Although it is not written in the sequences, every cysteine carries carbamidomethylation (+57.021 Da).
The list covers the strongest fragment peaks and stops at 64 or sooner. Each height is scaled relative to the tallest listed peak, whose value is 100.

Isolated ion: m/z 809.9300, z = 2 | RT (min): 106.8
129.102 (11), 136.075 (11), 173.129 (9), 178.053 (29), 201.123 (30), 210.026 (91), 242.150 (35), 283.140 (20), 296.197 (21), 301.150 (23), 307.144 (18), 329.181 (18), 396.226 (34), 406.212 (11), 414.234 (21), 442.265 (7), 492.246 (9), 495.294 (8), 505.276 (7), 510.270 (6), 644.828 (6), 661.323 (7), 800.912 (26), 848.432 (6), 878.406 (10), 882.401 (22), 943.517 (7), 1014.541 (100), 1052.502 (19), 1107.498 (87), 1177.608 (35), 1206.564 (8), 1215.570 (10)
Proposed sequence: ISLQYPNANLVVCK, good, 90%
Monoisotopic mass: 1617.8549 Da
Intensity explained: 42%
Backbone bonds with an ion: 6 of 13
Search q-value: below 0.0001
Assignments: 129.10 = y1-H2O, 136.08 = imm Y, 173.13 = a2, 201.12 = b2, 283.14 = internal-PNA, 296.20 = b3-H2O, 307.14 = y2, 329.18 = internal-SLQ, 406.21 = y3, 442.27 = b4, 492.25 = internal-SLQY, 505.28 = y4, 510.27 = internal-PNANL, 644.83 = y11-NH3++, 1014.54 = y9, 1177.61 = y10

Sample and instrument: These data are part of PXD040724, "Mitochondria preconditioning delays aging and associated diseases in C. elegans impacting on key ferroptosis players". Sample organism: Caenorhabditis elegans. Recorded for this sample: material: whole worms; extract: tryptic digest of worm lysate. Proteolytic enzyme: trypsin. Note that the instrument was Q Exactive.